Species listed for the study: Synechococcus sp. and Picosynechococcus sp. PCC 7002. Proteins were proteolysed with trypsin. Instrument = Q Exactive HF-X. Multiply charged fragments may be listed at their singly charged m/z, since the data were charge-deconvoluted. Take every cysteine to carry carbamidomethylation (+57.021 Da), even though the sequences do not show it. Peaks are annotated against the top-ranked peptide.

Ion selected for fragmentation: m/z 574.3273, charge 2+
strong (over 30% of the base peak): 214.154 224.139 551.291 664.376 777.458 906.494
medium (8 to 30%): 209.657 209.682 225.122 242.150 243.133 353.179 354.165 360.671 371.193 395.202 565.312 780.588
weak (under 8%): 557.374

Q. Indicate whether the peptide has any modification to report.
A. No, none.

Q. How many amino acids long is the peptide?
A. A total of 10 residues.

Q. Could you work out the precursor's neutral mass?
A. It is 1146.640 Da, since (m/z − 1.00728) × 2 gives that value.

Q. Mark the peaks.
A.
551.291: y(5)
906.494: y(8)
664.376: y(6)
214.154: a(2)
777.458: y(7)
224.139: b(2)-H2O
354.165: b(3)-NH3
225.122: b(2)-NH3
395.202: y(3)
353.179: b(3)-H2O
371.193: b(3)
243.133: int(LE)
242.150: b(2)

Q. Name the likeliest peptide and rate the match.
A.
* QLEIIGVGYR, very strong

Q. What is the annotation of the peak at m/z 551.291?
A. That peak, m/z 551.291, is y(5): the last 5 residues (GVGYR), charge 1+.

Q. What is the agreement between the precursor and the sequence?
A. By calculation the m/z is 574.3271, which means an error of +0.3 ppm.